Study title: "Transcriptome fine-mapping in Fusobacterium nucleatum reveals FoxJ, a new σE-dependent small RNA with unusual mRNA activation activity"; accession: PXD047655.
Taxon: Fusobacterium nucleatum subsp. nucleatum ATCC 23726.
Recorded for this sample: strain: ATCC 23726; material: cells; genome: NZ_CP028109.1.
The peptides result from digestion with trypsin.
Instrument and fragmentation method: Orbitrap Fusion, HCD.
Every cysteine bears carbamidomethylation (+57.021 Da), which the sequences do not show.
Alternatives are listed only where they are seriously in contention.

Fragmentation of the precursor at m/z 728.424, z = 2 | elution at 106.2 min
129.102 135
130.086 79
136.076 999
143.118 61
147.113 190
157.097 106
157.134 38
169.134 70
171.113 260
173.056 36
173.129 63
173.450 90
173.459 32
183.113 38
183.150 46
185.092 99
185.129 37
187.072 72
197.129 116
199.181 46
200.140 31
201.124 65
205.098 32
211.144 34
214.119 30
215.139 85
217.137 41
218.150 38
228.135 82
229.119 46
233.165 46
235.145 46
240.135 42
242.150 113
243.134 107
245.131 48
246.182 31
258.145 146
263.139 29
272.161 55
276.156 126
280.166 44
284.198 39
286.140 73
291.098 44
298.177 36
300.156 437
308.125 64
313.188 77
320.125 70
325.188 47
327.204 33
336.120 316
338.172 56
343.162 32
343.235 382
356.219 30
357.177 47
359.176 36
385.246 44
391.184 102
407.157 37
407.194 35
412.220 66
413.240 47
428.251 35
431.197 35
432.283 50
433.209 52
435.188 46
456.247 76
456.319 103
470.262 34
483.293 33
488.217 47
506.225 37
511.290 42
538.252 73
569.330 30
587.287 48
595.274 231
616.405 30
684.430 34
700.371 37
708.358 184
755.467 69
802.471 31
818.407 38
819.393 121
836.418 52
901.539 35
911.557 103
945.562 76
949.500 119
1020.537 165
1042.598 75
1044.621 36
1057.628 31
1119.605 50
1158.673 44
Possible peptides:
1. SPINVSLEALTLAK, 90%
Modifications: none
Molecular formula: C65H114N16O21
Calculated monoisotopic mass: 1454.8344 Da
Explained intensity: 14%
Backbone bonds with an ion: 8 of 13
Specificity: one end was not made by the enzyme
What each peak is: y1-H2O at 129.102, y1-NH3 at 130.086, y1 at 147.113, a2 at 157.097, b2 at 185.092, y2-H2O at 200.140, y2-NH3 at 201.124, y2 at 218.150, b3-H2O at 280.166, b3 at 298.177, b4 at 412.220, y4 at 432.283, a5 at 483.293, b5 at 511.290, y6 at 616.405, y9 at 945.562, y11 at 1158.673
Likely interfering peptide: IGEIMGVAVEIPVK (2+), giving b2 at 171.113, y2 at 246.182, b3 at 300.156, y3 at 343.235, b4 at 413.240, y4 at 456.319, y6 at 684.430, b7 at 700.371, y7 at 755.467, y9 at 911.557, y10 at 1042.598